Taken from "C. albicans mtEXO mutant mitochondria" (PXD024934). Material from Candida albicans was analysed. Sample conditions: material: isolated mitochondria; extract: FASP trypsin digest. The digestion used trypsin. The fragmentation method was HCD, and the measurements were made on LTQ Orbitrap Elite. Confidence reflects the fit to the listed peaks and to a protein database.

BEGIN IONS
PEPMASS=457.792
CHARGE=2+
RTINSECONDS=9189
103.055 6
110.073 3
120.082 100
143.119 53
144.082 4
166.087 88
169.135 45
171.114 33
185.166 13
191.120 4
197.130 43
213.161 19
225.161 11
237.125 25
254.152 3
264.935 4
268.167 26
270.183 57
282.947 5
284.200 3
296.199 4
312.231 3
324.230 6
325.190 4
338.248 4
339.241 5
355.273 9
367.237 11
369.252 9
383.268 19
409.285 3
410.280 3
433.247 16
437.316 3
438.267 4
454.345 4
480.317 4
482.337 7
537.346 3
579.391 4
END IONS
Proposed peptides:
- GIVLVPVAF (confident, 99%)
Elemental formula: C46H75N9O10 | Calculated mass: 913.5637 Da | Matched intensity: 87% | Bonds covered: 7 of 8 | Protein match: Ferrochelatase (HEM15, Q59U72) | Protein positions: 292-300 | Termini: one end was not made by the enzyme
Fragment matches: Imm-F = 120.082 | a2 = 143.119 | y1 = 166.087 | int. VP-CO = 169.135 | b2 = 171.114 | int. IV-CO = 185.166 | int. VP = 197.130 | int. IV = 213.161 | y2 = 237.125 | int. PVA = 268.167 | b3 = 270.183 | int. VPV = 296.199 | int. VLV = 312.231 | a4 = 355.273 | int. VPVA = 367.237 | b4 = 383.268 | int. VLVP = 409.285 | y4 = 433.247 | a5 = 454.345 | b5 = 482.337 | b6 = 579.391